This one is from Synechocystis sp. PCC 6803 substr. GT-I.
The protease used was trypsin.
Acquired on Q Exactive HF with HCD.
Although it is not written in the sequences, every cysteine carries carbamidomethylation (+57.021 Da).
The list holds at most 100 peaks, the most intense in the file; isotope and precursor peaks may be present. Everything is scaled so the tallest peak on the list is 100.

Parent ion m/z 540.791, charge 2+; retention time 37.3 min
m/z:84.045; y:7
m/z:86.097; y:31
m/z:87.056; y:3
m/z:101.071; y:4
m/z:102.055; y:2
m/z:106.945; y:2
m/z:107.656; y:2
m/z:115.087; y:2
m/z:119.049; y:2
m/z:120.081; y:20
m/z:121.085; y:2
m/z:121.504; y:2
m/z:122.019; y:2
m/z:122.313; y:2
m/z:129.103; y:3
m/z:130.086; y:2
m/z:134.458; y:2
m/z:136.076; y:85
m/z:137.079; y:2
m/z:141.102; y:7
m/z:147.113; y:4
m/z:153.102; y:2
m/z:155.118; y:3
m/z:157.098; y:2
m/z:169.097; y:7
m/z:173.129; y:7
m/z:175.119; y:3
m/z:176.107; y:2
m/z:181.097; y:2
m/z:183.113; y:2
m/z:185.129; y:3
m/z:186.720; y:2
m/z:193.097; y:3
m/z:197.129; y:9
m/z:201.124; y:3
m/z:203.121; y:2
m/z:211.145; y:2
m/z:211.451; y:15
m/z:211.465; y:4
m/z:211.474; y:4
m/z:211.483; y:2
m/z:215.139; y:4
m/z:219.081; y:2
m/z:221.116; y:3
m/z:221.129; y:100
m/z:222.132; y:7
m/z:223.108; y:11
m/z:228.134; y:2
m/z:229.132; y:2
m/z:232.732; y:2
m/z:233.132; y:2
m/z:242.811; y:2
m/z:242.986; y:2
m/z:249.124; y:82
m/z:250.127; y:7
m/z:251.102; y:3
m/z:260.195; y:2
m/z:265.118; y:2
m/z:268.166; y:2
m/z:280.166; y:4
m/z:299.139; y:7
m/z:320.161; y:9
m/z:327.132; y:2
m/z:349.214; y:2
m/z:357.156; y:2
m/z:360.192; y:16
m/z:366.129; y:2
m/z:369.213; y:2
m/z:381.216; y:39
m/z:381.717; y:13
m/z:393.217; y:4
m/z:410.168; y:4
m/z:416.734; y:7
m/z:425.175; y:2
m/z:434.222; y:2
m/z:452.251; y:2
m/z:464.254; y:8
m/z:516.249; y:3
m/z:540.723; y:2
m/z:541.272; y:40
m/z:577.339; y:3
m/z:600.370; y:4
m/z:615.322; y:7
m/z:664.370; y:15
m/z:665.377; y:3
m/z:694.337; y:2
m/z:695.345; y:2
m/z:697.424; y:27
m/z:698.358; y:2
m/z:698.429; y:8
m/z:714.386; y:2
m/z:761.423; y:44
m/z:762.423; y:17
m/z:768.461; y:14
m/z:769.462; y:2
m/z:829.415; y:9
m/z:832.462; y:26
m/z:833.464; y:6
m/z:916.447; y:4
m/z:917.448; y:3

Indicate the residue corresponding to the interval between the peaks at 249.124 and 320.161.
The difference is 71.037, which corresponds to alanine (A), residue mass 71.037.

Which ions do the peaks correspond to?
147.113 y1 +K, 393.217 y3 +M(ox)V, 464.254 y4 +A, 577.339 y5 +L, 664.370 y6 +S, 761.423 y7 +P, 381.216 y7^2, 832.462 y8 +A, 416.734 y8^2, 249.124 b2 +TF, 320.161 b3 +A, 129.103 y1-H2O, 130.086 y1-NH3, 600.370 y6-CH4SO, 697.424 y7-CH4SO, 349.214 y7-CH4SO^2, 768.461 y8-CH4SO, 221.129 a2, 141.102 internal-AP-CO, 169.097 internal-AP, 173.129 internal-SL-CO, 183.113 internal-SL-H2O, 185.129 internal-LA, 201.124 internal-SL, 219.081 internal-AM(ox), 369.213 internal-APSL, 516.249 internal-PSLAM(ox), 615.322 internal-PSLAM(ox)V, 86.097 imm L/I, 120.081 imm F, 121.085 imm F isotope, 222.132 a2 isotope, 250.127 b2 isotope, 381.717 y7^2 isotope, 665.377 y6 isotope, 698.429 y7-CH4SO isotope, 762.423 y7 isotope, 769.462 y8-CH4SO isotope, 833.464 y8 isotope

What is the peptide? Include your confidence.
{"TFAPSLAM(ox)VK": 0.99}